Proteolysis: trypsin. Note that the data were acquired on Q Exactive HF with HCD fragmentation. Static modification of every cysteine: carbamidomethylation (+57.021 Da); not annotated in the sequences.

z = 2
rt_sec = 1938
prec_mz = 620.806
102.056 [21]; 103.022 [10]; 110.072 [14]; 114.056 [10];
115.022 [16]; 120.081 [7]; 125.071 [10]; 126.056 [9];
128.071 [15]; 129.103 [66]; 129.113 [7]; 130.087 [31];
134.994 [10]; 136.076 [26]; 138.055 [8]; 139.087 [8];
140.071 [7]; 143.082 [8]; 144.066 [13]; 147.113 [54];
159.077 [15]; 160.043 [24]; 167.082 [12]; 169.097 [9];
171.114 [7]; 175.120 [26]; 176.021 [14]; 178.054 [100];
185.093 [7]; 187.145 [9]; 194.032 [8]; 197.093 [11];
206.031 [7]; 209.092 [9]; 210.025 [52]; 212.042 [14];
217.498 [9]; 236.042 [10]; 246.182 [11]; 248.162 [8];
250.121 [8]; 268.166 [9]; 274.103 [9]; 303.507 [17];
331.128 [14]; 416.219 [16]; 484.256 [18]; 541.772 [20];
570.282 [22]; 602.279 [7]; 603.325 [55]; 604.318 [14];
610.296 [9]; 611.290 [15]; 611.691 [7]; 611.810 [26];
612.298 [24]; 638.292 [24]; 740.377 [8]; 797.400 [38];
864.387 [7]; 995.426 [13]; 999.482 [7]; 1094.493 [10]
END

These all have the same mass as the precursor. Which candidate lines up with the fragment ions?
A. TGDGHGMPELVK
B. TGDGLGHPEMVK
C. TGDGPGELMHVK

TGDGLGHPEMVK (B). Matching b and y ions: 10 for A, 15 for B and 10 for C.

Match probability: 0.99
What each peak is:
147.113: y1
246.182: y2
603.325: y5
740.377: y6
797.400: y7
484.256: y9²⁺
541.772: y10²⁺
570.282: y11²⁺
159.077: b2
274.103: b3
331.128: b4
638.292: b7
864.387: b9
995.426: b10
1094.493: b11
129.103: y1-H2O
130.087: y1-NH3
610.296: a7
612.298: p-NH3²⁺
102.056: Imm-E
110.072: Imm-H